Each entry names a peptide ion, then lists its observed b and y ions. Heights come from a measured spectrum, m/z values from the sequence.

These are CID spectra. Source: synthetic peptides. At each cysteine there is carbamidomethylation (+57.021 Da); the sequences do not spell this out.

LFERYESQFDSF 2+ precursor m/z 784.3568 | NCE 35
253.118	0.10 [y2]
261.160	0.01 [b2]
368.145	0.06 [y3]
390.202	0.02 [b3]
515.214	0.18 [y4]
527.254	0.09 [b8^2+]
546.303	0.11 [b4]
600.788	0.10 [b9^2+]
643.272	0.10 [y5]
654.281	0.03 [y10^2+]
658.301	0.51 [b10^2+]
701.817	1.00 [b11^2+]
709.367	0.10 [b5]
727.815	0.06 [y11^2+]
730.304	0.26 [y6]
838.409	0.57 [b6]
859.347	0.05 [y7]
925.441	0.16 [b7]
1022.410	0.06 [y8]
1053.500	0.67 [b8]
1178.511	0.03 [y9]
1200.568	0.36 [b9]
1307.554	0.05 [y10]
1315.595	0.30 [b10]
1402.627	0.03 [b11]

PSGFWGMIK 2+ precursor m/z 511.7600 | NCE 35
147.113	0.02 [y1]
185.092	0.22 [b2]
224.633	0.06 [y4^2+]
242.114	0.08 [b3]
260.197	0.07 [y2]
317.673	0.01 [y5^2+]
389.182	0.13 [b4]
391.237	0.05 [y3]
419.718	0.01 [y7^2+]
448.259	0.23 [y4]
463.234	0.04 [y8^2+]
575.261	0.08 [b5]
632.283	0.04 [b6]
634.338	0.41 [y5]
763.323	0.16 [b7]
781.407	0.14 [y6]
838.428	1.00 [y7]
876.407	0.18 [b8]
925.460	0.84 [y8]

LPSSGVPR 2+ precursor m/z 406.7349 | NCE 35
175.119	0.01 [y1]
211.144	0.12 [b2]
272.172	0.06 [y2]
298.176	0.03 [b3]
301.666	0.02 [y6^2+]
350.193	1.00 [y7^2+]
371.240	0.03 [y3]
385.208	0.03 [b4]
428.262	0.10 [y4]
515.294	0.09 [y5]
541.298	0.02 [b6]
602.326	0.34 [y6]
699.378	0.06 [y7]

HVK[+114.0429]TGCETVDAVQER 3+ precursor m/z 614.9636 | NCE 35
237.135	0.06 [b2]
240.140	0.02 [b3^2+]
290.664	0.04 [b4^2+]
304.162	0.06 [y2]
359.180	0.02 [y6^2+]
399.190	0.05 [b6^2+]
408.714	0.04 [y7^2+]
432.220	0.23 [y3]
459.238	0.01 [y8^2+]
463.711	0.14 [b7^2+]
479.272	0.22 [b3]
514.235	0.28 [b8^2+]
523.759	0.05 [y9^2+]
531.289	0.31 [y4]
563.769	0.49 [b9^2+]
580.320	0.10 [b4]
602.326	0.33 [y5]
621.283	0.02 [b10^2+]
632.285	0.03 [y11^2+]
637.342	0.03 [b5]
656.801	0.27 [b11^2+]
706.335	0.21 [b12^2+]
717.353	1.00 [y6]
770.365	0.07 [b13^2+]
797.372	0.07 [b6]
803.878	0.12 [y13^2+]
816.421	0.26 [y7]
834.886	0.09 [b14^2+]
853.412	0.04 [y14^2+]
917.469	0.10 [y8]
926.415	0.05 [b7]
1027.463	0.03 [b8]
1046.511	0.02 [y9]

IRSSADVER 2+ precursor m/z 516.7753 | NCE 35
175.119	0.19 [y1]
270.192	0.06 [b2]
304.162	0.03 [y2]
357.224	0.03 [b3]
403.230	0.89 [y3]
429.719	0.04 [b8^2+]
444.257	0.02 [b4]
460.233	0.05 [y8^2+]
589.294	0.03 [y5]
630.321	1.00 [b6]
676.326	0.07 [y6]
729.389	0.14 [b7]
763.358	0.32 [y7]
858.432	0.37 [b8]

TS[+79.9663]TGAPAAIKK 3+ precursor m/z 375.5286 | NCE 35
147.113	0.09 [y1]
194.650	0.04 [y3^2+]
230.168	0.19 [y4^2+]
265.687	0.01 [y5^2+]
269.053	0.19 [b2]
275.208	0.10 [y2]
314.213	0.66 [y6^2+]
349.732	0.09 [y7^2+]
370.101	0.04 [b3]
378.242	0.06 [y8^2+]
388.292	0.26 [y3]
427.122	0.03 [b4]
428.766	1.00 [y9^2+]
459.329	0.51 [y4]
489.736	0.05 [b10^2+]
498.160	0.32 [b5]
512.265	0.19 [y10^2+]
530.366	0.18 [y5]
595.212	0.05 [b6]
627.419	0.14 [y6]
666.249	0.09 [b7]
737.287	0.02 [b8]

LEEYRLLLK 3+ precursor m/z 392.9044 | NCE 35
147.113	0.03 [y1]
243.134	0.18 [b2]
243.686	0.02 [y4^2+]
260.197	0.01 [y2]
321.737	0.01 [y5^2+]
346.174	0.01 [b5^2+]
372.177	0.03 [b3]
373.281	0.04 [y3]
403.268	0.20 [y6^2+]
459.258	0.10 [b7^2+]
467.790	1.00 [y7^2+]
486.365	0.02 [y4]
532.311	0.67 [y8^2+]
804.425	0.01 [b6]
917.509	0.02 [b7]

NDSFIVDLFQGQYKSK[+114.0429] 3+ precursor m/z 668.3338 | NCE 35
230.077	0.09 [b2]
261.156	0.02 [y1]
317.109	0.03 [b3]
348.188	0.04 [y2]
412.717	0.02 [y6^2+]
464.178	0.03 [b4]
476.283	0.07 [y3]
550.280	0.07 [y8^2+]
577.262	0.05 [b5]
606.822	0.02 [y9^2+]
639.346	0.07 [y4]
676.330	0.01 [b6]
713.870	0.40 [y11^2+]
767.405	0.02 [y5]
770.412	0.25 [y12^2+]
791.357	0.01 [b7]
824.426	0.08 [y6]
843.946	0.50 [y13^2+]
871.923	0.02 [b15^2+]
887.462	1.00 [y14^2+]
904.441	0.02 [b8]
944.976	0.09 [y15^2+]
952.485	0.02 [y7]
1051.510	0.01 [b9]

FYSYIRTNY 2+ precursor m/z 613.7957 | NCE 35
182.081	0.01 [y1]
296.124	0.03 [y2]
311.139	0.34 [b2]
397.172	0.04 [y3]
398.171	0.11 [b3]
458.730	0.02 [y7^2+]
466.237	0.01 [b7^2+]
523.259	0.27 [b8^2+]
540.261	0.04 [y8^2+]
553.273	0.24 [y4]
561.234	0.04 [b4]
666.357	0.26 [y5]
674.318	0.06 [b5]
829.420	0.18 [y6]
830.420	0.19 [b6]
916.452	1.00 [y7]
931.467	0.05 [b7]
1045.510	0.05 [b8]
1079.516	0.02 [y8]

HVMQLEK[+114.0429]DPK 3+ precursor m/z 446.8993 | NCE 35
147.113	0.01 [y1]
244.166	0.43 [y2]
359.193	0.01 [y3]
368.175	0.01 [b3]
490.753	0.03 [b7^2+]
496.234	0.04 [b4]
548.266	1.00 [b8^2+]
601.330	0.02 [y4]
609.318	0.03 [b5]
738.360	0.06 [b6]

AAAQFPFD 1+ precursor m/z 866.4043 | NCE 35
342.177	0.04 [b4]
378.166	0.23 [y3]
489.246	1.00 [b5]
525.234	0.40 [y4]
586.298	0.07 [b6]
653.293	0.11 [y5]
724.330	0.25 [y6]
733.367	0.28 [b7]
795.367	0.03 [y7]

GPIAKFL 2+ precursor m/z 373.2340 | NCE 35
132.102	0.09 [y1]
155.081	0.33 [b2]
268.166	0.30 [b3]
279.170	0.08 [y2]
296.197	0.17 [y5^2+]
307.687	0.05 [b6^2+]
339.203	0.10 [b4]
344.723	0.16 [y6^2+]
407.265	0.15 [y3]
467.298	0.07 [b5]
478.302	1.00 [y4]
591.386	0.67 [y5]
614.366	0.20 [b6]

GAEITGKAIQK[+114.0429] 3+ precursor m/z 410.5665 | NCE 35
129.066	0.06 [b2]
195.111	0.03 [y2^2+]
251.653	0.02 [y3^2+]
258.108	0.09 [b3]
261.156	0.09 [y1]
287.171	0.02 [y4^2+]
351.219	0.13 [y5^2+]
364.701	0.01 [b8^2+]
371.193	0.81 [b4]
379.730	0.40 [y6^2+]
389.214	0.37 [y2]
421.243	0.27 [b9^2+]
430.253	0.59 [y7^2+]
472.240	0.12 [b5]
485.272	0.05 [b10^2+]
486.795	1.00 [y8^2+]
502.298	0.03 [y3]
529.262	0.06 [b6]
551.317	0.31 [y9^2+]
701.430	0.03 [y5]
728.394	0.04 [b8]
841.478	0.04 [b9]